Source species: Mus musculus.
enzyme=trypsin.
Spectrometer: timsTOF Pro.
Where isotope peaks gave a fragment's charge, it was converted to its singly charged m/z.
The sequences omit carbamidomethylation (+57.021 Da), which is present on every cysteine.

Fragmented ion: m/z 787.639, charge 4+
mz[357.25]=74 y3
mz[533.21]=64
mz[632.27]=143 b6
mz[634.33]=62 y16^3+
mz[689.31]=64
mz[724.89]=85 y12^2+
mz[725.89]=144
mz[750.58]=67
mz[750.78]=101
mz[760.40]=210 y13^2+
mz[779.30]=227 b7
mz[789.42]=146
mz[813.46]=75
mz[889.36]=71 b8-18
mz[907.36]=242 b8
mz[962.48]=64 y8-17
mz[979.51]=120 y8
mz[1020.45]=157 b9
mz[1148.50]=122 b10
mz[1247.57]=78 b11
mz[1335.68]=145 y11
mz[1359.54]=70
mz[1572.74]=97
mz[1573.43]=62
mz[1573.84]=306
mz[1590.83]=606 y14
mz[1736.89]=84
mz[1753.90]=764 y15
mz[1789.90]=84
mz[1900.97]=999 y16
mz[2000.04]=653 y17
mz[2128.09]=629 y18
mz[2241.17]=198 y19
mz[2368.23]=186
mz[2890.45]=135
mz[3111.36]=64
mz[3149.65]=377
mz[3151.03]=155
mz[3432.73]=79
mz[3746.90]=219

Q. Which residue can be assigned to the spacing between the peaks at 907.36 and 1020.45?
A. Measured gap 113.09 versus residue mass 113.08: a match to leucine or isoleucine (L/I).

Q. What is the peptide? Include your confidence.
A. VCTAAEM[Oxidation]QLQVFYAALDQIYHGQHPLK
Certainty: 99%

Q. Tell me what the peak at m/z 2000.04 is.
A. m/z 2000.04: y17, the last 17 residues (VFYAALDQIYHGQHPLK), charge 1+.

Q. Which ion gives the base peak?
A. m/z 1900.97 is y16: the last 16 residues (FYAALDQIYHGQHPLK), charge 1+.

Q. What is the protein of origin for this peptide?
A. Mitochondrial intermediate peptidase (Mipep, A6H611), residues 565 to 591.

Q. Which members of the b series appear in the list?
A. b6, b7, b8, b9, b10 and b11.